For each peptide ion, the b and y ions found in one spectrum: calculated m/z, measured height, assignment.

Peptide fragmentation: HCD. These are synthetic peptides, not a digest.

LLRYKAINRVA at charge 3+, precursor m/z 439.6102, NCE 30
189.123 <11> <y2>, 227.175 <4> <b2>, 322.198 <4> <y6^2+>, 337.721 <8> <b5^2+>, 345.224 <6> <y3>, 373.240 <45> <b6^2+>
383.277 <8> <b3>, 429.782 <9> <b7^2+>, 459.267 <100> <y4>, 467.777 <3> <y8^2+>, 545.828 <34> <y9^2+>, 546.340 <22> <b4>
564.854 <5> <b9^2+>, 572.352 <74> <y5>, 602.370 <93> <y10^2+>, 643.389 <60> <y6>, 674.435 <30> <b5>, 745.472 <18> <b6>

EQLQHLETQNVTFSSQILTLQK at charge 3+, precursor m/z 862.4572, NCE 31
147.113 <20> <y1>, 258.108 <21> <b2>, 275.171 <24> <y2>, 371.193 <8> <b3>, 388.255 <30> <y3>, 489.303 <100> <y4>
490.246 <6> <b8^2+>, 499.251 <7> <b4>, 554.275 <17> <b9^2+>, 602.387 <59> <y5>, 611.297 <40> <b10^2+>, 636.310 <18> <b5>
660.831 <19> <b11^2+>, 711.355 <18> <b12^2+>, 715.471 <33> <y6>, 749.394 <24> <b6>, 843.530 <13> <y7>, 878.437 <51> <b7>
930.562 <39> <y8>, 979.484 <25> <b8>, 992.492 <3> <b17^2+>, 1017.594 <73> <y9>, 1107.543 <26> <b9>, 1164.662 <60> <y10>
1221.586 <30> <b10>, 1265.710 <84> <y11>, 1320.654 <20> <b11>, 1364.778 <8> <y12>, 1421.702 <6> <b12>, 1478.821 <4> <y13>

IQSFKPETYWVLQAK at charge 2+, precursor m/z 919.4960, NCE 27
218.150 <10> <y2>, 242.150 <25> <b2>, 329.182 <20> <b3>, 346.208 <10> <y3>, 459.293 <10> <y4>, 476.250 <5> <b4>
558.361 <5> <y5>, 604.345 <10> <b5>, 640.819 <5> <b10^2+>, 681.874 <10> <y11^2+>, 690.353 <10> <b11^2+>, 798.925 <20> <y13^2+>
830.441 <5> <b7>, 862.954 <10> <y14^2+>, 1094.552 <5> <b9>, 1234.647 <100> <y10>, 1362.742 <15> <y11>, 1379.699 <15> <b11>
1492.783 <10> <b12>, 1596.842 <15> <y13>

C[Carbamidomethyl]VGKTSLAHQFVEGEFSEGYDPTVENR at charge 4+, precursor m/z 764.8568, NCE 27
175.119 <21> <y1>, 260.106 <7> <b2>, 289.162 <7> <y2>, 358.190 <37> <y6^2+>, 415.704 <11> <y7^2+>, 418.204 <19> <y3>
517.273 <12> <y4>, 541.774 <6> <b10^2+>, 548.600 <3> <b15^3+>, 615.308 <8> <b11^2+>, 618.321 <8> <y5>, 626.633 <5> <b17^3+>
664.843 <13> <b12^2+>, 715.373 <100> <y6>, 729.364 <11> <b13^2+>, 757.875 <14> <b14^2+>, 822.396 <53> <b15^2+>, 830.400 <29> <y7>
895.930 <18> <b16^2+>, 939.446 <13> <b17^2+>, 954.483 <6> <b9>, 993.464 <9> <y8>, 1003.967 <8> <b18^2+>, 1032.478 <25> <b19^2+>
1050.485 <21> <y9>, 1114.010 <5> <b20^2+>, 1171.523 <5> <b21^2+>, 1229.609 <4> <b11>

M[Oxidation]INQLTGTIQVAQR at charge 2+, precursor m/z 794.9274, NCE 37
175.119 <34> <y1>, 261.127 <33> <b2>, 303.178 <7> <y2>, 374.215 <21> <y3>, 375.170 <27> <b3>, 473.283 <14> <y4>
503.228 <17> <b4>, 601.342 <18> <y5>, 616.312 <2> <b5>, 714.426 <17> <y6>, 815.473 <9> <y7>, 872.495 <52> <y8>
973.543 <100> <y9>, 1086.627 <40> <y10>, 1214.685 <19> <y11>, 1328.728 <27> <y12>

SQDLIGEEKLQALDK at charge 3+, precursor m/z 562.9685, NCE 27
147.113 <4> <y1>, 216.098 <26> <b2>, 262.140 <5> <y2>, 331.125 <14> <b3>, 375.224 <2> <y3>, 408.253 <1> <y7^2+>
444.209 <6> <b4>, 446.261 <3> <y4>, 472.774 <4> <y8^2+>, 537.295 <2> <y9^2+>, 557.293 <23> <b5>, 565.806 <43> <y10^2+>
574.320 <3> <y5>, 622.348 <34> <y11^2+>, 678.890 <19> <y12^2+>, 687.404 <4> <y6>, 736.404 <100> <y13^2+>, 800.433 <2> <y14^2+>
815.499 <2> <y7>, 944.541 <2> <y8>, 1130.605 <6> <y10>